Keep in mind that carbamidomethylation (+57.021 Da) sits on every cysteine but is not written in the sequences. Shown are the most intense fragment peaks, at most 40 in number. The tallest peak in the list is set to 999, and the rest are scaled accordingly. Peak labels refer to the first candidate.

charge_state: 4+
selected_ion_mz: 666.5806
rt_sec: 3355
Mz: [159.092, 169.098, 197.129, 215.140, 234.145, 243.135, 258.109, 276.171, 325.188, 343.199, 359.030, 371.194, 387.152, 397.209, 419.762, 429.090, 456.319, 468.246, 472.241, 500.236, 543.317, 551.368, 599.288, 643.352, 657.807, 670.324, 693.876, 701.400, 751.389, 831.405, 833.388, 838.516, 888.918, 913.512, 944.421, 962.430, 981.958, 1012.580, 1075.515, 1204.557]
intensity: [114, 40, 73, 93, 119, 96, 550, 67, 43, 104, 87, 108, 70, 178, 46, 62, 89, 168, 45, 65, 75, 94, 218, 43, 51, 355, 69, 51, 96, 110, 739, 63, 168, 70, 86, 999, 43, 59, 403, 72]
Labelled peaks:
159.092	immonium W
276.171	b2
543.317	y5
643.352	y11++
693.876	y12++
701.400	b7
751.389	y13++
831.405	y14++
888.918	y15++
913.512	y8
981.958	y16++
1012.580	y9
Call: FKPAVGTWDCDTCLVQNKPEAVK (confidence 0.90)
Mods: only the fixed ones | Calculated monoisotopic mass: 2662.2883 Da | Intensity explained: 16% | Cleavages seen: 10 of 22
Likely co-fragmented peptide: GAEIEYAMAYSK, charge 2, m/z 666.81; its peaks: y2 234.145, b3 258.109, b4 371.194, y3 397.209, y4 468.246, b5 500.236, y5 599.288, y6 670.324, y7 833.388, y8 962.430, y9 1075.515, y10 1204.557

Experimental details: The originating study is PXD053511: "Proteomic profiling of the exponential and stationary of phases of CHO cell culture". Sample organism: Cricetulus griseus. A non-antibody-producing CHO-K1GS cell line was grown in shake flasks to compare the proteome of exponential and stationary growth phases. Cells were harvested at 96 h (exponential, n = 4 flasks) and at 168 h (stationary, n = 4 flasks) after seeding. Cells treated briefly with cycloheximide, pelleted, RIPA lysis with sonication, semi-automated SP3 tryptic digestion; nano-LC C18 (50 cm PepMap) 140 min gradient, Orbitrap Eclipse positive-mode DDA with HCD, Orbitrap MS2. The proteins had been digested by trypsin. Fragmentation by HCD; spectra measured on Orbitrap Eclipse.